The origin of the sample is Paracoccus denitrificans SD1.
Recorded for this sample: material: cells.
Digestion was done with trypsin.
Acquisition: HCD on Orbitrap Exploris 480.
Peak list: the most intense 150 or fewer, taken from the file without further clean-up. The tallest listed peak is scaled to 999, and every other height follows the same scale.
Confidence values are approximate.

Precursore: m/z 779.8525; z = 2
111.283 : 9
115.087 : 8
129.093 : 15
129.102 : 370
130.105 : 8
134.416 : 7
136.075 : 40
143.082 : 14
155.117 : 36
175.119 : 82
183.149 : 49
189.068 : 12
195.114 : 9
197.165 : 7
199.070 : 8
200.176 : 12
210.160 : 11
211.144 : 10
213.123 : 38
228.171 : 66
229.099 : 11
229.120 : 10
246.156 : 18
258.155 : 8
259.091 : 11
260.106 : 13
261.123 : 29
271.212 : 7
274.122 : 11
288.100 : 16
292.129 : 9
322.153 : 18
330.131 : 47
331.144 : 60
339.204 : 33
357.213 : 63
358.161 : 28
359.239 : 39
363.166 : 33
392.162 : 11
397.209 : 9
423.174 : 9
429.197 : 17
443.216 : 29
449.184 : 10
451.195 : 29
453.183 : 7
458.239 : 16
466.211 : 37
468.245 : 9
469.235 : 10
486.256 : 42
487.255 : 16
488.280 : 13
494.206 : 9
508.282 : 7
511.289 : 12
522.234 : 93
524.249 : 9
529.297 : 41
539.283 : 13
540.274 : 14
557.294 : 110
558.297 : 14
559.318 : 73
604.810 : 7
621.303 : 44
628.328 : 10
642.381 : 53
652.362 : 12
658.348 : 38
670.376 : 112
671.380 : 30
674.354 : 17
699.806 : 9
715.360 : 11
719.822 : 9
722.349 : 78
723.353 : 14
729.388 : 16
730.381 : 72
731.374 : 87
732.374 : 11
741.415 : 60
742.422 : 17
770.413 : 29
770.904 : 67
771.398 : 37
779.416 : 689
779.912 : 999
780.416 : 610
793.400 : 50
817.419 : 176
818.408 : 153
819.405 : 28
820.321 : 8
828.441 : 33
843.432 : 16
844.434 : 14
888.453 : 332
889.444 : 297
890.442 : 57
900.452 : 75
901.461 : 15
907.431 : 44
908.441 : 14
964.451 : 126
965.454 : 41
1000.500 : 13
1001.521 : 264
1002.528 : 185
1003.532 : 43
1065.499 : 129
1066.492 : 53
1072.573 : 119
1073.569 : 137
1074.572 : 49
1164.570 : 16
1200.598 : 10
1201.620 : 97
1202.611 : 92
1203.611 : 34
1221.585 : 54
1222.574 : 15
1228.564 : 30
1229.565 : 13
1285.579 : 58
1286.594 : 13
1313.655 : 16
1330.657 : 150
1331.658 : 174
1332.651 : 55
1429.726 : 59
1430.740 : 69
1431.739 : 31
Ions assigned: 1065.499 = y10, 964.451 = y9, 522.234 = y4, 175.119 = y1, 722.349 = y6, 900.452 = y9-CH4SO, 331.144 = b4, 1285.579 = y12, 1221.585 = y12-CH4SO, 621.303 = y5, 907.431 = y8, 965.454 = y9 isotope, 136.075 = Y immonium, 658.348 = y6-CH4SO, 466.211 = a5, 1228.564 = y11, 451.195 = y3, 322.153 = y2, 843.432 = y8-CH4SO, 1164.570 = y11-CH4SO, 458.239 = y4-CH4SO, 729.388 = y7-CH4SO, 901.461 = y9-CH4SO isotope, 723.353 = y6 isotope, 908.441 = y8 isotope, 844.434 = y8-CH4SO isotope, 143.082 = b2, 1229.565 = y11 isotope, 1286.594 = y12 isotope, 274.122 = b3, 494.206 = b5, 524.249 = y10-H2O^2, 699.806 = y13-H2O^2, 115.087 = a2, 258.155 = y2-CH4SO
Proposed sequence: AAMGYTGNATVAEM[Oxidation]R (confident, 99%)
Molecular formula: C63H103N19O23S2
Monoisotopic mass: 1557.6916 Da
Cleavages seen: 12 of 14
From protein: Inosine-5'-monophosphate dehydrogenase (guaB, A1AZL0)
Position in protein: 435-449
Precursor neutral mass: 1557.690 Da